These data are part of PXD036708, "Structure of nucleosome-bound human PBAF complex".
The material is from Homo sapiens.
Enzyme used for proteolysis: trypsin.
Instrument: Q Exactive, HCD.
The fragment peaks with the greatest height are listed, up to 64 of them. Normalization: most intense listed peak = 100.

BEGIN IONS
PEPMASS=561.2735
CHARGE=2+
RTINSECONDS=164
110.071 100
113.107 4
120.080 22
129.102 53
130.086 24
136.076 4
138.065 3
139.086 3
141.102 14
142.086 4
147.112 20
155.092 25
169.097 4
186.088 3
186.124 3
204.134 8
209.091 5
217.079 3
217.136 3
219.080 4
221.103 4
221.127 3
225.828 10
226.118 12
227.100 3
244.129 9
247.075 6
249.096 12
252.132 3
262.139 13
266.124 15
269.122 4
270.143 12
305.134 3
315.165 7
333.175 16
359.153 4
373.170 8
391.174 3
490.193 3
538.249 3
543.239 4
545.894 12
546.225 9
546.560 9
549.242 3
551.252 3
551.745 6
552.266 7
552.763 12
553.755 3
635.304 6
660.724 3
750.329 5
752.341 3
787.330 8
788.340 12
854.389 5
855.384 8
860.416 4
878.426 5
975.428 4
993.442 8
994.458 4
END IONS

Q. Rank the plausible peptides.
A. {"KDKDMLEDK": "99%"}

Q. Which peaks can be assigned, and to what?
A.
| m/z | ion |
|---|---|
| 129.102 | y1-H2O |
| 130.086 | y1-NH3 |
| 147.112 | y1 |
| 226.118 | b2-H2O |
| 227.100 | b2-NH3 |
| 244.129 | b2 |
| 262.139 | y2 |
| 359.153 | internal DKD |
| 373.170 | y3-H2O |
| 490.193 | internal DKDM |
| 552.266 | p-H2O++ |
| 552.763 | p-NH3++ |
| 635.304 | y5 |
| 750.329 | y6 |
| 860.416 | b7 |
| 878.426 | y7 |
| 993.442 | y8 |

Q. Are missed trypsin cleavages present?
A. Number missed: 2, directly after K1 and K3.

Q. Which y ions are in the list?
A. y1, y2, y5, y6, y7 and y8.